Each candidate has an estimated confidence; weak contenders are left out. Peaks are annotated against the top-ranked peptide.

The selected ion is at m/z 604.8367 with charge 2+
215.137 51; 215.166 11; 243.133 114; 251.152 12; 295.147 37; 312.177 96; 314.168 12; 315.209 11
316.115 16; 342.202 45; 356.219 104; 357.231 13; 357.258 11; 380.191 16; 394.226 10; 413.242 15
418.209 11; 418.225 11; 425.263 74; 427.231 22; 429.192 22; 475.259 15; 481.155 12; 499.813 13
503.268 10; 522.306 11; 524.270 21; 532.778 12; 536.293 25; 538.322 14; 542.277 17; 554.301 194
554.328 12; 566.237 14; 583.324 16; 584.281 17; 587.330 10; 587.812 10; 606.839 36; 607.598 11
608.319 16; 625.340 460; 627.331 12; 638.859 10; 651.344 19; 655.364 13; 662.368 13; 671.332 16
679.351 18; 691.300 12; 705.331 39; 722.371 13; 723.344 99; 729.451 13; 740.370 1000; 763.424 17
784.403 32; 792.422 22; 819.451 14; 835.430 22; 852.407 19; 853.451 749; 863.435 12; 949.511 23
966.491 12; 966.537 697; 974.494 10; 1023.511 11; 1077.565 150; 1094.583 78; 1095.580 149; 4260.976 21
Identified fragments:
y2 +HR	312.177
y3 +I	425.263
y4 +E	554.301
y5 +A	625.340
y6 +D	740.370
y7 +L	853.451
y7++	427.231
y8 +L	966.537
y9 +E	1095.580
b2 +IE	243.133
b3 +L	356.219
b6 +LDA	655.364
b7 +E	784.403
y2-NH3	295.147
y4-H2O	536.293
y5-NH3	608.319
y6-NH3	723.344
y7-H2O	835.430
y7-H2O++	418.225
y8-NH3	949.511
y8-NH3++	475.259
y9-H2O	1077.565
a2	215.137
internal AEI	314.168
internal DAE	316.115
internal LLD	342.202
internal EIH	380.191
Putative peptide: IELLDAEIHR
Confidence: 99%
Monoisotopic mass: 1207.6561 Da
Precursor error: +2.3 ppm
Neutral mass: 1207.659 Da

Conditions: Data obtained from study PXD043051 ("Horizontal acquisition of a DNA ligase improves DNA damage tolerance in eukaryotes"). Sample source (organism): Adineta vaga. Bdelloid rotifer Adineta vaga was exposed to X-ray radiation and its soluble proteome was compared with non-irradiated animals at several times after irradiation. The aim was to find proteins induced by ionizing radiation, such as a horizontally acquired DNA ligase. Recorded for this sample: material: whole animal soluble protein extract. The digesting enzyme was trypsin. What were the spectra measured on? timsTOF Pro.